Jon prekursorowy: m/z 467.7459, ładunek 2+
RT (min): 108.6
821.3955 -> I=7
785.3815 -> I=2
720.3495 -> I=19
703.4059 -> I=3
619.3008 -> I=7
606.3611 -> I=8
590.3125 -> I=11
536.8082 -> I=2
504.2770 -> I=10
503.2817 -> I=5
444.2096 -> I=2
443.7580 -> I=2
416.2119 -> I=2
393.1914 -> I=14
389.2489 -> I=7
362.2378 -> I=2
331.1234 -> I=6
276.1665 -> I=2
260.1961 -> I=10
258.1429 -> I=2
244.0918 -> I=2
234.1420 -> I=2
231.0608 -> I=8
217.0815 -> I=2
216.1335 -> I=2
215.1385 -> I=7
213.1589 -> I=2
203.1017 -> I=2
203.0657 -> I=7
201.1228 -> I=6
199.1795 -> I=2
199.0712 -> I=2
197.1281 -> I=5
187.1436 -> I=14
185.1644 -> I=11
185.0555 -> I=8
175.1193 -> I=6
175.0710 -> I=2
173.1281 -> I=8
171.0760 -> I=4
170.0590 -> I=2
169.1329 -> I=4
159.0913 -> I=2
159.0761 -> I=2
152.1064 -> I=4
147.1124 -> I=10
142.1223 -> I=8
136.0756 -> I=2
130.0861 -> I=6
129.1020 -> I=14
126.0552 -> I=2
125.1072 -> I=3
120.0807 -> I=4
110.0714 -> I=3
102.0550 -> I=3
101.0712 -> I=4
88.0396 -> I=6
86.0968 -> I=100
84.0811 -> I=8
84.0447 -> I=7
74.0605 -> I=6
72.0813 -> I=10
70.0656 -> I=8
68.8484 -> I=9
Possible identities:
#1 LTTDDLTR [high, 99%]
Mods: none
Molecular formula: C38H67N11O16
Bonds covered: 7 of 7
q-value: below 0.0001
Neutral mass: 933.477 Da
Stretches of unproven order: none
Peak identities:
86.0968  imm. L/I
720.3495  y6
187.1436  a2
504.2770  y4
231.0608  internal DD
389.2489  y3
203.0657  internal DD-28
215.1385  b2
821.3955  y7
619.3008  y5
74.0605  imm. T
88.0396  imm. D
175.1193  y1
197.1281  b2-18
276.1665  y2
217.0815  internal TD
203.1017  internal TT
199.0712  internal TD-18

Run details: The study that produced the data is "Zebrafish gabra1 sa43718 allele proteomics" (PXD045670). Sampled organism(s): Danio rerio. Sample conditions: material: whole brain homogenate. enzyme=trypsin. These spectra were measured on Q Exactive.